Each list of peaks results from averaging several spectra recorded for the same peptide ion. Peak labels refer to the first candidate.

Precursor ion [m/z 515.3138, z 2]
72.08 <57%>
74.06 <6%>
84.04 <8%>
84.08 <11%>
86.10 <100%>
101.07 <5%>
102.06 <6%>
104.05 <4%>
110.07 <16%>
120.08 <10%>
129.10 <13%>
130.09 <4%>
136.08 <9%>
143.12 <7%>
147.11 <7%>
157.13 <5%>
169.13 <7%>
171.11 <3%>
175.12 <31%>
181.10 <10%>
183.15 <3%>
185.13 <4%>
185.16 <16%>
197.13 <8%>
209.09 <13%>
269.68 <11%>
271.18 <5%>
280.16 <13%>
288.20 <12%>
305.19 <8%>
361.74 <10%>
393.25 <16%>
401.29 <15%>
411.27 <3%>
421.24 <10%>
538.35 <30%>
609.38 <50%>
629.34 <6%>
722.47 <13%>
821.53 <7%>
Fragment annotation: y1 +R = 175.12 | y2 +I = 288.20 | y3 +L = 401.29 | y4 +H = 538.35 | y4++ = 269.68 | y5 +A = 609.38 | y5++ = 305.19 | y6 +I = 722.47 | y6++ = 361.74 | y7 +V = 821.53 | y7++ = 411.27 | b2 +Q(-17.03)P = 209.09 | b4 +VI = 421.24 | b6 +AH = 629.34 | y2-NH3 = 271.18 | a1 = 84.04 | a2 = 181.10 | a3 = 280.16 | a4 = 393.25 | internal-IA-CO = 157.13 | internal-PV-CO = 169.13 | internal-IA = 185.13 | internal-PV = 197.13 | Imm-V = 72.08 | Imm-L/I = 86.10 | Imm-H = 110.07
Proposed peptide: Q(-17.03)PVIAHLIR 99%
Mods: cyclisation to pyroglutamate on Q1
Chemical formula: C48H80N14O11
Calculated mass: 1028.6131 Da
Share of listed intensity explained: 82%
Taxon: Escherichia coli

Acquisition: The analysed material came from Escherichia coli. Fragmentation was done with HCD.